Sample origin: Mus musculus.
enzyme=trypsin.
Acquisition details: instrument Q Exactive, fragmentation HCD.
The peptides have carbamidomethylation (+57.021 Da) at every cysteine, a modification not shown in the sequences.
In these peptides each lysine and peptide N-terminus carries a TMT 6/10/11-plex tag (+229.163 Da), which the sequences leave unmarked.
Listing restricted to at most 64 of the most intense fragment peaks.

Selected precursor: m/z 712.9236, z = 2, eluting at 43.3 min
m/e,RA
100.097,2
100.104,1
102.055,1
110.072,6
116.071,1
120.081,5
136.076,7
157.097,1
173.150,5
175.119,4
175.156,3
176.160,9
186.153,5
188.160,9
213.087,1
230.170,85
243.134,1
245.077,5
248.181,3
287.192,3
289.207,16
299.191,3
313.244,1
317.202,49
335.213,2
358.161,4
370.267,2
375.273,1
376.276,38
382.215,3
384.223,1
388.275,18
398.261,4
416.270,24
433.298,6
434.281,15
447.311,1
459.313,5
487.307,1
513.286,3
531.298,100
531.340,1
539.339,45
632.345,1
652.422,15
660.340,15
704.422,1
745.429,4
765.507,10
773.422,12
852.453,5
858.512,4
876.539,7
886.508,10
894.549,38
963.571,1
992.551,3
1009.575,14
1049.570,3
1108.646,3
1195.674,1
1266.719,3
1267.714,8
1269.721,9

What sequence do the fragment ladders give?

Precursor m/z 712.9236, charge 2+, neutral mass 1423.833 Da.

The y-ion series, read from the C-terminus, with a start of 19.018 (water plus a proton):
y1 376.276: +357.258 = K(+229.16)
y2 539.339: +163.063 = Y
y3 652.422: +113.083 = L/I
y4 765.507: +113.085 = L/I
y5 894.549: +129.042 = E
y6 1009.575: +115.026 = a gap consistent with D
y7 1108.646: +99.071 = V
Subtract the last y ion from the whole peptide (MH+): 316.19 = S with the terminal +229.16

Series: b; read from: N-terminus; start: a proton (1.007):
b1 317.202: +316.195 = S with the terminal +229.16
b2 416.270: +99.068 = V
b3 531.298: +115.028 = a gap consistent with D
b4 660.340: +129.042 = E
b5 773.422: +113.082 = L/I
b6 886.508: +113.086 = L/I
b7 1049.570: +163.062 = Y
Remaining mass between the last b ion and MH+ - H2O: 357.26 = K(+229.16)

Together the steps give SV[115.028 Da]ELLYK, with each open stretch written as its mass. Leu and Ile weigh the same, so both are written L.

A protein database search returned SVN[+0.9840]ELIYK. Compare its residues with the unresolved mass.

N[+0.9840] weighs 115.027, for the gap of 115.028.
Its calculated mass is 1423.833 Da, and the precursor gives 1423.833.

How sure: 99%
Matched peaks:
531.298,b3
230.170,tag ion
317.202,b1
539.339,y2
894.549,y5
376.276,y1
416.270,b2
388.275,a2
289.207,a1
660.340,b4
652.422,y3
1009.575,y6
773.422,b5
886.508,b6
765.507,y4
136.076,imm. Y
876.539,y5-H2O
245.077,internal N[+0.9840]E
358.161,internal N[+0.9840]EL
398.261,b2-H2O
858.512,a6
745.429,a5
1108.646,y7
1049.570,b7
513.286,b3-H2O
992.551,y6-NH3
102.055,imm. E
632.345,a4
243.134,internal EL